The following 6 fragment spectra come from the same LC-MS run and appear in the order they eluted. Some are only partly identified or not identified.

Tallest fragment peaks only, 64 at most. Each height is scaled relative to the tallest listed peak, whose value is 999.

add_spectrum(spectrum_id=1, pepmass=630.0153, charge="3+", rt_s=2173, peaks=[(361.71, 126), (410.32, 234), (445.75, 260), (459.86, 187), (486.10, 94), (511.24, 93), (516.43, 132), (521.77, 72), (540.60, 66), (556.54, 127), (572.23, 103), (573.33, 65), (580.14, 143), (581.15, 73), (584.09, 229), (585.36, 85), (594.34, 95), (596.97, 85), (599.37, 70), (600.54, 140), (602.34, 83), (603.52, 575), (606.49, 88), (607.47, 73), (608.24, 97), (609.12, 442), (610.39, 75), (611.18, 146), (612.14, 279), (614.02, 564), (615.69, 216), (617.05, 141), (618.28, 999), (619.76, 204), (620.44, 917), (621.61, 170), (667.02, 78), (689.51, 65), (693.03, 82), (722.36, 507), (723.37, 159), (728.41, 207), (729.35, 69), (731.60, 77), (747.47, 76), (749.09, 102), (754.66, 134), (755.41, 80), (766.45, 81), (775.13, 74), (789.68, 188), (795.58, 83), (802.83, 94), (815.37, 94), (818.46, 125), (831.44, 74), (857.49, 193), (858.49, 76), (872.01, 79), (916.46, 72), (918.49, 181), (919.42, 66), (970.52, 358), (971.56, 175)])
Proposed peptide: [Carbamidomethyl]-ARPEPNPVIEGDLKPAK (confidence 35%); else ARPE[Carbamidomethyl]PNPVIEGDLKPAK (confidence 30%); else anything else (confidence 35%)
These differ only in where the modification sits.
Annotation under the best match:
m/z 361.71: b(6)++
m/z 410.32: b(7)++
m/z 459.86: b(8)++
m/z 486.10: y(9)++
m/z 511.24: b(4)
m/z 516.43: b(9)++
m/z 584.09: y(11)++
m/z 608.24: b(5)
m/z 609.12: b(11)++
m/z 667.02: b(12)++
m/z 689.51: y(13)++
m/z 722.36: b(6)
m/z 728.41: y(7)
m/z 729.35: y(7) M+1
m/z 857.49: y(8)
m/z 858.49: y(8) M+1
m/z 918.49: b(8)
m/z 919.42: b(8) M+1
m/z 970.52: y(9)
m/z 971.56: y(9) M+1

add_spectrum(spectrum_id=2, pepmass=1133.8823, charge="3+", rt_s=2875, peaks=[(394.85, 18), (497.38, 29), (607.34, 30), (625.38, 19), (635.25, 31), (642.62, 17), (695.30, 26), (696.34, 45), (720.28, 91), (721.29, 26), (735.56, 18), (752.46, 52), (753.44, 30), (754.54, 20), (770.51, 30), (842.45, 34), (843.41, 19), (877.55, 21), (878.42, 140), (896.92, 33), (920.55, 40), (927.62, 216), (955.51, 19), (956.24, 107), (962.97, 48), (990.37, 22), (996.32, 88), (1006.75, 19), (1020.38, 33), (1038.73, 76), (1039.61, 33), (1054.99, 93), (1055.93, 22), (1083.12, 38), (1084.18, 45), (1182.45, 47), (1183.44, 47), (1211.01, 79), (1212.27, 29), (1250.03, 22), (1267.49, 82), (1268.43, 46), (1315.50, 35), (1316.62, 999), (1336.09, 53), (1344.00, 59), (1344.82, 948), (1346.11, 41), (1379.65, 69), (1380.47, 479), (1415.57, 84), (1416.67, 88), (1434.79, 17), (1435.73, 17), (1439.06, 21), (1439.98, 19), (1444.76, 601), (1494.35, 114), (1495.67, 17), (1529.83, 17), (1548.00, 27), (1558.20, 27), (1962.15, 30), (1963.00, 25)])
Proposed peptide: GNDGAVGAAGPP[Oxidation]GPTGPTGPP[Oxidation]GFP[Oxidation]GAVGAKGEAGPQGAR (confidence 35%); else anything else (confidence 65%)
Annotation:
m/z 696.34: b(9)-NH3
m/z 720.28: y(16)++
m/z 752.46: b(10)-H2O
m/z 753.44: b(10)-H2O M+1
m/z 770.51: b(10)
m/z 842.45: y(9)
m/z 843.41: y(9) M+1
m/z 877.55: y(29)+++
m/z 878.42: y(19)++
m/z 962.97: y(33)+++
m/z 996.32: y(34)+++
m/z 1020.38: b(13)-NH3
m/z 1054.99: y(23)++
m/z 1083.12: y(24)++
m/z 1182.45: y(26)++
m/z 1267.49: y(28)++
m/z 1379.65: y(31)++
m/z 1415.57: y(32)++

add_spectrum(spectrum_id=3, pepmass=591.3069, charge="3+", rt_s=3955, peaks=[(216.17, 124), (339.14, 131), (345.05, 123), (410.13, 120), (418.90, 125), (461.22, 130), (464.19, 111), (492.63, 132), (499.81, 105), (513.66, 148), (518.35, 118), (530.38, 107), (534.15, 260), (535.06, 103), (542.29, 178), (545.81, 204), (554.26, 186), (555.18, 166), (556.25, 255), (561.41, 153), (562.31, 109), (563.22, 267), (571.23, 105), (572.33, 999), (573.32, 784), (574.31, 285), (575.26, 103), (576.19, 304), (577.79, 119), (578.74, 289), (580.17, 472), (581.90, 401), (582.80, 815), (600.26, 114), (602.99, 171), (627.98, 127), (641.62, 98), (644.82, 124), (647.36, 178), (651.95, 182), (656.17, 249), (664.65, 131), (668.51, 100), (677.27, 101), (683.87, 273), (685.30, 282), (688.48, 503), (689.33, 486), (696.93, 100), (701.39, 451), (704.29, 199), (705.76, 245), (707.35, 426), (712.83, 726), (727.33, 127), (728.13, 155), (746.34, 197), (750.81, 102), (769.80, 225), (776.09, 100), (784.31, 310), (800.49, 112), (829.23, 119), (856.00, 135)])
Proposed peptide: no peptide assigned

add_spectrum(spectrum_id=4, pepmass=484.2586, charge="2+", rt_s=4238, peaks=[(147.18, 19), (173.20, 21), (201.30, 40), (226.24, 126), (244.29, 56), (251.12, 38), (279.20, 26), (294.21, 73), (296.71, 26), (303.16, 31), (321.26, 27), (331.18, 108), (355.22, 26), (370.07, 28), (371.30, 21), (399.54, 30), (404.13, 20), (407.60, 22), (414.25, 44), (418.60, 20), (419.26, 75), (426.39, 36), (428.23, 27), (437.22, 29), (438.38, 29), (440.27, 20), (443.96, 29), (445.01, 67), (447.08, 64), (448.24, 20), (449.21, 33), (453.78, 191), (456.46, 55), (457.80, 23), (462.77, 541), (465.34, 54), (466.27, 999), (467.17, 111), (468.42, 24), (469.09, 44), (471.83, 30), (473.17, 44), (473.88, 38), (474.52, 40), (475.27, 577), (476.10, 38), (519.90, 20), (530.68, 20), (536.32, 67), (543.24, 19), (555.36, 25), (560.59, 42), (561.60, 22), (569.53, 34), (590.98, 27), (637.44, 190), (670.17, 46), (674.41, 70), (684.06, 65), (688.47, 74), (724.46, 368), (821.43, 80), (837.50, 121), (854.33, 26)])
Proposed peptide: [Carbamyl]-SLSTELFK (confidence 45%); else [Carbamyl]-SLSTEIFK (confidence 45%)
These differ only by I and L, which have the same mass.
Annotation under the best match:
m/z 147.18: y(1)
m/z 226.24: b(2)-H2O
m/z 244.29: b(2)
m/z 294.21: y(2)
m/z 303.16: a(3)
m/z 331.18: b(3)
m/z 414.25: b(4)-H2O
m/z 475.27: p-H2O++
m/z 536.32: y(4)
m/z 543.24: b(5)-H2O
m/z 637.44: y(5)
m/z 674.41: b(6)
m/z 724.46: y(6)
m/z 821.43: b(7)
m/z 837.50: y(7)

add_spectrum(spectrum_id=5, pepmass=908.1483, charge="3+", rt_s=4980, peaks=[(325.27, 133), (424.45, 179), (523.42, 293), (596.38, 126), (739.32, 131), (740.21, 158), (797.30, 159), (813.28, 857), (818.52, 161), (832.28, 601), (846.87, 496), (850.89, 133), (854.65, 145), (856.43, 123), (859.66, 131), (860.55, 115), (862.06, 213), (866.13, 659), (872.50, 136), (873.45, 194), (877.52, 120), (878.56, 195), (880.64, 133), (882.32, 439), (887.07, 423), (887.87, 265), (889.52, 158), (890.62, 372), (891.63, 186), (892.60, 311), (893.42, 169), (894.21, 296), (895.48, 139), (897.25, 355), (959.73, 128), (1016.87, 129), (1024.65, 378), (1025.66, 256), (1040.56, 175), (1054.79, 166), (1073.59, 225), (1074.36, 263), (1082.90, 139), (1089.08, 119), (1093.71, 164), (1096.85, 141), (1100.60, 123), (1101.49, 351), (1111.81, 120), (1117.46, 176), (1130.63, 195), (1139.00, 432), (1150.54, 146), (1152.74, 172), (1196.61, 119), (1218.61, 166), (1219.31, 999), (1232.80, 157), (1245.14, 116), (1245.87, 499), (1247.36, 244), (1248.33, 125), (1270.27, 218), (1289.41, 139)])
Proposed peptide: [Carbamidomethyl]-GATPYGGVKLEDLIVKDGLTDVYNK (confidence 15%); else GATPYGGVKLE[Carbamidomethyl]DLIVKDGLTDVYNK (confidence 10%); else GATPYGGVK[Carbamidomethyl]LEDLIVKDGLTDVYNK (confidence 10%); else GATPYGGVKLED[Carbamidomethyl]LIVKDGLTDVYNK (confidence 5%); else anything else (confidence 60%)
These differ only in where the modification sits.
Annotation under the best match:
m/z 424.45: y(3)
m/z 523.42: y(4)
m/z 739.32: y(6) or y(13)++
m/z 797.30: y(14)++
m/z 846.87: y(23)+++
m/z 1024.65: y(9)
m/z 1025.66: y(9) M+1
m/z 1089.08: y(20)++
m/z 1100.60: b(21)++
m/z 1130.63: b(11)
m/z 1150.54: b(22)++
m/z 1152.74: y(10)
m/z 1245.87: b(12)

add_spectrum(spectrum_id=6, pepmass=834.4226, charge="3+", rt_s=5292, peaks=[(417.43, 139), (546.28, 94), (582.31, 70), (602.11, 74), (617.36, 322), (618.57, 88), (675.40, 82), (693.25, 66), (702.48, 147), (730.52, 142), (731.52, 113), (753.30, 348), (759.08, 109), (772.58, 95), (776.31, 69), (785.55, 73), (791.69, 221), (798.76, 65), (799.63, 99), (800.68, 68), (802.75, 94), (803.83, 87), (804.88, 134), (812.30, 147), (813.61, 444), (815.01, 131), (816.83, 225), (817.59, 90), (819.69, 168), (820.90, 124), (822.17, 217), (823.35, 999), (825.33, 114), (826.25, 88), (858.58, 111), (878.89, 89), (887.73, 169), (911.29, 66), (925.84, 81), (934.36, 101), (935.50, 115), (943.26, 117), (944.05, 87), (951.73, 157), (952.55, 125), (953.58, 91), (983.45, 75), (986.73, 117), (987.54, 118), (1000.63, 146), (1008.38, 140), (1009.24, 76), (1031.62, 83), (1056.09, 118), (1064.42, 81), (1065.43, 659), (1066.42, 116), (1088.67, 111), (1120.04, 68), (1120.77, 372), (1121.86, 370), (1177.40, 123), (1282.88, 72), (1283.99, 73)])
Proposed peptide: ENKNLQQ[Deamidated]EISDLTEQIAEGGKR (confidence 35%); else ENKN[Deamidated]LQQEISDLTEQIAEGGKR (confidence 30%); else ENKNLQ[Deamidated]QEISDLTEQIAEGGKR (confidence 20%); else EN[Deamidated]KNLQQEISDLTEQIAEGGKR (confidence 10%)
These differ only in where the modification sits.
Annotation under the best match:
m/z 417.43: y(4)
m/z 546.28: y(5)
m/z 582.31: b(5)-NH3
m/z 617.36: y(6)
m/z 702.48: y(13)++
m/z 730.52: y(7)
m/z 759.08: y(14)++
m/z 791.69: y(21)+++
m/z 813.61: b(14)-H2O++
m/z 823.35: y(15)++
m/z 858.58: y(8)
m/z 943.26: b(16)++ or y(17)-H2O++
m/z 987.54: y(9)
m/z 1065.43: y(19)++
m/z 1088.67: y(10)
m/z 1120.77: y(20)-H2O++

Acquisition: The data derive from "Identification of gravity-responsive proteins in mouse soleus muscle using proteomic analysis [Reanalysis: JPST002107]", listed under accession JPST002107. The sample was taken from Mus musculus. Proteolysis: trypsin. Instrument: LTQ Orbitrap Elite (fragmentation by CID). Fragment tolerance: 0.5 m/z.